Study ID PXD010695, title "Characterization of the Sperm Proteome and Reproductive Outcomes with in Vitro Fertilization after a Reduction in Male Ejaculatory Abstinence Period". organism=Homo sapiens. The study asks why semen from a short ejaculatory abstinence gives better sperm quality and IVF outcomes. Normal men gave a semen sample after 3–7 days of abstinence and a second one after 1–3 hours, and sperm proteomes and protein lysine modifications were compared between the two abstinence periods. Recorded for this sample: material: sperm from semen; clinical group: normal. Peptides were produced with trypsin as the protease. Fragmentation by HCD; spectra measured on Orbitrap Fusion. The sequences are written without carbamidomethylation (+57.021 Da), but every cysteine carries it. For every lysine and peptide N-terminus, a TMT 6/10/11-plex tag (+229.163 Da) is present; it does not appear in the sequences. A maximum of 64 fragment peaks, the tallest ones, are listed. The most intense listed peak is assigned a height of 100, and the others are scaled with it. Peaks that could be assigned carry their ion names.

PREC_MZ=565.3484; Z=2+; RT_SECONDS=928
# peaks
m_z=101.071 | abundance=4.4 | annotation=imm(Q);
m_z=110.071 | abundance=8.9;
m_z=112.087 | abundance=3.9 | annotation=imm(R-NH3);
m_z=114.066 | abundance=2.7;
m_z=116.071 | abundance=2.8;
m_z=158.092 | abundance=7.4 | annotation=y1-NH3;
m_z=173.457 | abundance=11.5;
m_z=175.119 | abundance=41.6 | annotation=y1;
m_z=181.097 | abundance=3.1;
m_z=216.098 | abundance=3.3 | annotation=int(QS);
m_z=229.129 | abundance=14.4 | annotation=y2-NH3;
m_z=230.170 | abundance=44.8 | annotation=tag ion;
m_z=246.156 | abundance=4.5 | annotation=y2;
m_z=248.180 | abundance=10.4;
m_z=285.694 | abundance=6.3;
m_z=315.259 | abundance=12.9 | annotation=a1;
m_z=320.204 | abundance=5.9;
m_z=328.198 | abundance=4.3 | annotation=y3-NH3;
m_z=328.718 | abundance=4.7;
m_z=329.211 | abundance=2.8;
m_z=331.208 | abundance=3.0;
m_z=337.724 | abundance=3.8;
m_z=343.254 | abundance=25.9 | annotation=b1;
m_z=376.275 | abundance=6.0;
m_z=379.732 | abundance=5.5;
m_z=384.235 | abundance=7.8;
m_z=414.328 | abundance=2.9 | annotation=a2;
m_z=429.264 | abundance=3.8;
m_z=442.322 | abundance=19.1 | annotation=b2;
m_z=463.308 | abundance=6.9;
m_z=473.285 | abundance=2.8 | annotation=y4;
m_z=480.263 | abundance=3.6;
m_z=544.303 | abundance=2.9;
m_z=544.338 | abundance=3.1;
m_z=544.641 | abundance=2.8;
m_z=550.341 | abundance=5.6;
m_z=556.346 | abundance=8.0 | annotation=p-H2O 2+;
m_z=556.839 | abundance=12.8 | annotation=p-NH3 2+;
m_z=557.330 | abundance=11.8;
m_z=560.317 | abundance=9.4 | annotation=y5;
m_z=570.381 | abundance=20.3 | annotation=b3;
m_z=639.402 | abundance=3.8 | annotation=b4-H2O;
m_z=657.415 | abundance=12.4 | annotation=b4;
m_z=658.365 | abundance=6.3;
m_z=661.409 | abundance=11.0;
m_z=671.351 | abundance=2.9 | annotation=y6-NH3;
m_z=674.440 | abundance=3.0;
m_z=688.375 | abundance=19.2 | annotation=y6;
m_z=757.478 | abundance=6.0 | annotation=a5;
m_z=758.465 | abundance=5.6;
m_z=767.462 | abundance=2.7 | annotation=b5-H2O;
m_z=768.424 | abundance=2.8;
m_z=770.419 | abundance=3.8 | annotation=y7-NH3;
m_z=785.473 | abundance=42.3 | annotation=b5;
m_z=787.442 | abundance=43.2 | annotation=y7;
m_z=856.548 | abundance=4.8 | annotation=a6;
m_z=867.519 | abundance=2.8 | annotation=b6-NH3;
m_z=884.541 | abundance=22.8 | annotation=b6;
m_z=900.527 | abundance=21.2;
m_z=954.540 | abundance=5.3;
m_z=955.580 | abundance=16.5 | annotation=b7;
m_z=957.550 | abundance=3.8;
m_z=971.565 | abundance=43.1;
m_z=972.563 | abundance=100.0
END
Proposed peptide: LVQSQVAR (99%)
Calculated mass: 1128.6818 Da
Share of listed intensity explained: 57%
Bond coverage: 7 of 7
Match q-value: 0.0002
Source protein: Lipase maturation factor 2 (LMF2, Q9BU23)
Protein's organism: Homo sapiens
Measured neutral mass: 1128.682 Da